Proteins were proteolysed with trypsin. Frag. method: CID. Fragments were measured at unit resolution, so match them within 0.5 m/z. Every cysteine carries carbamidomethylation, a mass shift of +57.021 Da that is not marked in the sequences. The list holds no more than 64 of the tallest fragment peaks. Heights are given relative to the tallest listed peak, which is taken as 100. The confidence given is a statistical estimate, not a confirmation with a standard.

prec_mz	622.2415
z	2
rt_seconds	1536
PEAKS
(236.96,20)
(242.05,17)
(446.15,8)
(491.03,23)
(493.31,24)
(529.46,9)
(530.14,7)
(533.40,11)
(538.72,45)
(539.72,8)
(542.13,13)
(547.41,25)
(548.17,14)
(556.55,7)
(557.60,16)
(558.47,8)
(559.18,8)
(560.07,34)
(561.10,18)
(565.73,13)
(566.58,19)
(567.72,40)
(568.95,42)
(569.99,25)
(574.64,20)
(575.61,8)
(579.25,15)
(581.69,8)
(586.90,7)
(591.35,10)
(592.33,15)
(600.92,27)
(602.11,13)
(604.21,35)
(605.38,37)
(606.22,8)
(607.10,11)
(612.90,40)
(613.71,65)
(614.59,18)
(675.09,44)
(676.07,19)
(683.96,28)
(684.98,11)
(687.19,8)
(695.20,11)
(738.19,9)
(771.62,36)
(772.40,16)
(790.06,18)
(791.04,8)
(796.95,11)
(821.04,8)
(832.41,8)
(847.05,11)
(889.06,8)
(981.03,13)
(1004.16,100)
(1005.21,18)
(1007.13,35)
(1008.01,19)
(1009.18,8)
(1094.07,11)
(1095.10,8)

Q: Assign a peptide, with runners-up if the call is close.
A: KCGTLDDGCSM
Reliability: 99%
Alternatives: none

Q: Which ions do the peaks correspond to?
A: 236.96 [y2+ +SM] | 568.95 [y5+ +DGC] | 683.96 [y6+ +D] | 796.95 [y7+ +L] | 560.07 [b5+] | 675.09 [b6+ +D] | 790.06 [b7+ +D] | 847.05 [b8+ +G] | 1007.13 [b9+ +C] | 542.13 [b5-H2O+] | 612.90 [parent-H2O++] | 676.07 [b6+ 13C] | 684.98 [y6+ 13C] | 791.04 [b7+ 13C] | 1008.01 [b9+ 13C]

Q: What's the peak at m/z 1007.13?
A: Ion: b9+. m/z: 1007.13. Corresponds to the first 9 residues (KCGTLDDGC), charge 1+.

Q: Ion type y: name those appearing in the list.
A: y2, y5, y6 and y7.